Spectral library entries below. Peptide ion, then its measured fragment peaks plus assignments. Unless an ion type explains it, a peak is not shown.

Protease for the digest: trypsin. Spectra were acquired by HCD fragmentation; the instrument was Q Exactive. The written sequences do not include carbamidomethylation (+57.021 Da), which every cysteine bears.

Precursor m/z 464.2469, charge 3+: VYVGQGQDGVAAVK
m/z 844.454 (I=0.12) <y9>
m/z 659.374 (I=0.53) <y7>
m/z 544.347 (I=0.39) <y6>
m/z 487.328 (I=0.10) <y5>
m/z 388.257 (I=0.60) <y4>
m/z 362.207 (I=0.15) <b3>
m/z 317.219 (I=0.24) <y3>
m/z 285.158 (I=0.14) <internal VGQ>
m/z 263.140 (I=0.78) <b2>
m/z 246.181 (I=0.25) <y2>
m/z 235.145 (I=0.88) <a2>
m/z 186.088 (I=0.31) <internal GQ>
m/z 147.113 (I=0.48) <y1>
m/z 136.076 (I=1.00) <imm(Y)>
m/z 130.087 (I=0.21) <y1-NH3>
m/z 129.103 (I=0.83) <y1-H2O>
m/z 101.071 (I=0.33) <imm(Q)>
Confidence: 99%